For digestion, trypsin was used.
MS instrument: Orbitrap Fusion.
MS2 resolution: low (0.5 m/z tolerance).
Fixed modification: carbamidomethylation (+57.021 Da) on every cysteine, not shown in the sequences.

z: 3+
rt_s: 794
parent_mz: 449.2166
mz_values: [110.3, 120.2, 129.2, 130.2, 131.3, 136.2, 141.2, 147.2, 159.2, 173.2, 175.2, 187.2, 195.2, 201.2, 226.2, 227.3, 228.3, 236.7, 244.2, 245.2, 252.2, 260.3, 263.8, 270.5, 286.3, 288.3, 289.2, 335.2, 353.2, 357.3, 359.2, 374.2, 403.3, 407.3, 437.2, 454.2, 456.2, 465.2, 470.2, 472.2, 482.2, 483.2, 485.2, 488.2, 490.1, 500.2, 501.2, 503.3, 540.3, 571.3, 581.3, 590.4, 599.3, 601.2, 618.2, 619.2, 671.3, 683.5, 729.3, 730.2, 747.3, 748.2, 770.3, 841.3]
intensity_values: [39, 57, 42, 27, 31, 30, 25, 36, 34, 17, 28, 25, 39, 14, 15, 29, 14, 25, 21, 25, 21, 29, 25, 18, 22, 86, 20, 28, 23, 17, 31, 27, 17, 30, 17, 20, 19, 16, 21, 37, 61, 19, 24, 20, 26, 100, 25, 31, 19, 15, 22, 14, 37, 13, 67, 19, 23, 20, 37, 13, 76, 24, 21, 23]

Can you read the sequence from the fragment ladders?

The precursor ion at m/z 449.2166 carries charge 3+, so its neutral mass is 1344.628 Da.

From a start of water plus a proton (19.018), the y ions read from the C-terminal end:
y1 147.2: +128.2 = K/Q
y2 260.3: +113.1 = L/I
y4 503.3: +243.0 = a gap that fits D + K/Q, or E + N, or G + W, or R + S (order open)
y5 618.2: +114.9 = D
y6 747.3: +129.1 = E
From the last y ion to the whole peptide (MH+): 598.3 = an unresolved gap

b ions in order from the N-terminus, measured from a proton (1.007):
b2 195.2: +194.2 = a gap that fits G + H, or P + P (order open)
b3 252.2: +57.0 = G
b4 353.2: +101.0 = T
b5 500.2: +147.0 = F
b6 599.3: +99.1 = V

Reading, N- to C-terminus: (194.2 Da)GTFVED(243.0 Da)L(K/Q) (unresolved stretches are given as masses). L = Leu or Ile.

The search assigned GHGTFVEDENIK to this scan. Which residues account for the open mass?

194.2 Da is GH, whose residues add up to 194.080.
243.0 Da is EN, whose residues add up to 243.086.
Whole peptide: calculated 1344.631 Da, measured 1344.628.

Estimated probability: 0.99
Peak identities: 110.3: imm. H, 120.2: imm. F, 147.2: y1, 195.2: b2, 252.2: b3, 260.3: y2, 335.2: b4-H2O, 353.2: b4, 374.2: y3 or y6++, 482.2: b5-H2O, 483.2: b5-H2O isotope, 485.2: y4-H2O, 500.2: b5, 501.2: b5 isotope, 503.3: y4, 599.3: b6, 601.2: y5-NH3, 618.2: y5, 619.2: y5 isotope, 747.3: y6, 748.2: y6 isotope